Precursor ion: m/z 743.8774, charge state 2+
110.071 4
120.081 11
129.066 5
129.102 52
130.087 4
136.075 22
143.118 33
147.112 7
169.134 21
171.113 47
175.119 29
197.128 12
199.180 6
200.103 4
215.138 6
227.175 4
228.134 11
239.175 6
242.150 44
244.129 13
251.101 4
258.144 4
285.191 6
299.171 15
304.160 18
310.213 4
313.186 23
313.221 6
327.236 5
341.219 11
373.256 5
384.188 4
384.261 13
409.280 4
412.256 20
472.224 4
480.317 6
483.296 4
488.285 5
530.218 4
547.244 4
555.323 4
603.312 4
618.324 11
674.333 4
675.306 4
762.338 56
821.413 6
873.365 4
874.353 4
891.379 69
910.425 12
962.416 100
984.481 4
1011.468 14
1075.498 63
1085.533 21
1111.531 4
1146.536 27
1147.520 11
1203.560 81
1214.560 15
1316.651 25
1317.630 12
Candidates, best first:
1) AVIGALAESQNEER	0.99
Chemical formula: C61H103N19O24 | Theoretical neutral mass: 1485.7423 Da | Cleavages seen: 11 of 13 | Precursor neutral mass: 1485.740 Da | Order taken from the database: A1-V2, N11-E12
Peaks accounted for: int(GA) 129.066, a2 143.118, b2 171.113, y1 175.119, int(IGA) 242.150, y2 304.160, int(GALA) 313.186, a4 313.221, b4 341.219, a5 384.261, b5 412.256, y4-NH3 530.218, y4 547.244, y5 675.306, y6 762.338, y7-H2O 873.365, y7-NH3 874.353, y7 891.379, y8 962.416, y9 1075.498, y10 1146.536, y11 1203.560, y12 1316.651
Likely interfering peptide: SGKETYFADDVVR/2 at m/z 743.86, with y3 373.256, y4 488.285, y5 603.312, y7 821.413, y8 984.481, y10 1214.560

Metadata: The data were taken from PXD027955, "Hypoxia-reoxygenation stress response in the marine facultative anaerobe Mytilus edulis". The biological source of the sample is Mytilus edulis. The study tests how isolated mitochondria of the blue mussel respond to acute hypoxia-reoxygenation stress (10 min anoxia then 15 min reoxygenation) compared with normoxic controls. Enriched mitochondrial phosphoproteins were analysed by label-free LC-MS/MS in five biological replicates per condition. Sample details: material: digestive gland mitochondria; extract: phosphoprotein enrichment; treatment: hypoxia-reoxygenation (10 min anoxia, 15 min reoxygenation). The proteins had been digested by trypsin. Which instrument? Q Exactive.